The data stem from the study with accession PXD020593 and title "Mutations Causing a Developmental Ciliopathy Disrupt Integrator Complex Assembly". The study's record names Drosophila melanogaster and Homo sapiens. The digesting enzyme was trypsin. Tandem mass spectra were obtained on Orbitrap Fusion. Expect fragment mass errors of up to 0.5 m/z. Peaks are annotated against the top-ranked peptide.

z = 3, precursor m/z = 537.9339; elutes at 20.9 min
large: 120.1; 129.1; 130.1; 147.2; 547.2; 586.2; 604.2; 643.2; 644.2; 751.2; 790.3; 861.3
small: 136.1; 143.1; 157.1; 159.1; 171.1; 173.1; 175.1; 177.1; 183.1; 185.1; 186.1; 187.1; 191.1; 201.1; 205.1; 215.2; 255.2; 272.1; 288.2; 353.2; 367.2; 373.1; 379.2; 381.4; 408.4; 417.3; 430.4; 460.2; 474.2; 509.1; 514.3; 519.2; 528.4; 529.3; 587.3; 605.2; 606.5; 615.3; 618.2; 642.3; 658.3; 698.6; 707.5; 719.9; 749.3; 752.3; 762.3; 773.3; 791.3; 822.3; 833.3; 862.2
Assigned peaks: 120.1 (F immonium); 157.1 (y1-18); 175.1 (y1); 187.1 (y3^2); 272.1 (y2); 373.1 (y3); 460.2 (y4); 547.2 (y5); 586.2 (b5); 587.3 (b5+i); 604.2 (y6); 605.2 (y6+i); 615.3 (a6); 643.2 (b6); 749.3 (y14^2); 751.2 (y7); 752.3 (y7+i); 790.3 (b7); 791.3 (b7+i); 822.3 (y8); 861.3 (b8); 862.2 (b8+i)
Leading candidate: DRNSIGFAFGSSTPR
Probability: 99%
Lower-ranked matches: none found
Calculated monoisotopic mass: 1610.7801 Da | Intensity explained: 49% | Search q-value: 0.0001 | Neutral mass: 1610.780 Da | Residues whose order the peaks leave open: R2-I5